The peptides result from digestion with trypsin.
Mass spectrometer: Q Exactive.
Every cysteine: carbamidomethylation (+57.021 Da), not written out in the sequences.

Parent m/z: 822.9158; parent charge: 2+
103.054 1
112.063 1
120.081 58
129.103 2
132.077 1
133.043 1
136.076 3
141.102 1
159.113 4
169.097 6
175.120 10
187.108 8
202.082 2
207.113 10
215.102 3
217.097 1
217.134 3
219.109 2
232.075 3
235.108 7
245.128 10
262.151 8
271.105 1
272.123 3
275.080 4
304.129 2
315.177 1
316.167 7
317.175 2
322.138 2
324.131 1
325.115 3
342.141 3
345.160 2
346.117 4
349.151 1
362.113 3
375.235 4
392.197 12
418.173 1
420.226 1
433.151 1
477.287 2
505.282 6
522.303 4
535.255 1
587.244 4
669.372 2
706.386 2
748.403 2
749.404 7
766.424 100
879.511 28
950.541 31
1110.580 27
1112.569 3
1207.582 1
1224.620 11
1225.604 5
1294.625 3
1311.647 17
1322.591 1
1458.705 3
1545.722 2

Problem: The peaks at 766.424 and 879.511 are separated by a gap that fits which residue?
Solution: The difference is 113.087, which corresponds to leucine or isoleucine (L/I), residue mass 113.084.

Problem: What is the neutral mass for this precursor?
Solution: A neutral mass of 1643.817 Da follows from (m/z − 1.00728) × 2.

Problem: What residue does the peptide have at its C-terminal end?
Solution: Arginine, symbol R.

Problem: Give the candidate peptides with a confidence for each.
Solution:
1. VSFSNCALPFFLSR	almost certain

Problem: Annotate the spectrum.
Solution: 766.424 [y6] | 120.081 [Imm-F] | 950.541 [y8] | 879.511 [y7] | 1110.580 [y9] | 1311.647 [y11] | 392.197 [internal PFF] | 1224.620 [y10] | 175.120 [y1] | 245.128 [y2-NH3] | 207.113 [internal SF-CO] | 187.108 [b2] | 262.151 [y2] | 749.404 [y6-NH3] | 235.108 [internal SF] | 316.167 [b3-H2O] | 169.097 [b2-H2O] | 505.282 [y4-NH3] | 346.117 [internal NCA] | 375.235 [y3] | 275.080 [internal NC] | 522.303 [y4] | 159.113 [a2] | 232.075 [internal CA] | 1458.705 [y12] | 1294.625 [y11-NH3] | 362.113 [internal SNC] | 304.129 [internal SFS-H2O] | 322.138 [internal SFS] | 202.082 [internal SN] | 669.372 [y5] | 345.160 [internal CAL] | 748.403 [y6-H2O] | 133.043 [Imm-C(cam)] | 535.255 [b5] | 433.151 [internal SNCA] | 349.151 [internal FSN] | 217.097 [internal SF-H2O] | 1207.582 [y10-NH3]

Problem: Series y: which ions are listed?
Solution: y1, y2, y3, y4, y5, y6, y7, y8, y9, y10, y11 and y12.

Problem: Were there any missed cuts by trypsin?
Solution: It has none.

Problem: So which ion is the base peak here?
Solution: m/z: 766.424 | Ion: y6 | Description: the last 6 residues (PFFLSR), charge 1+

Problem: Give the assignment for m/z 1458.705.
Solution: It is y12 at m/z 1458.705: the last 12 residues (FSNCALPFFLSR), charge 1+.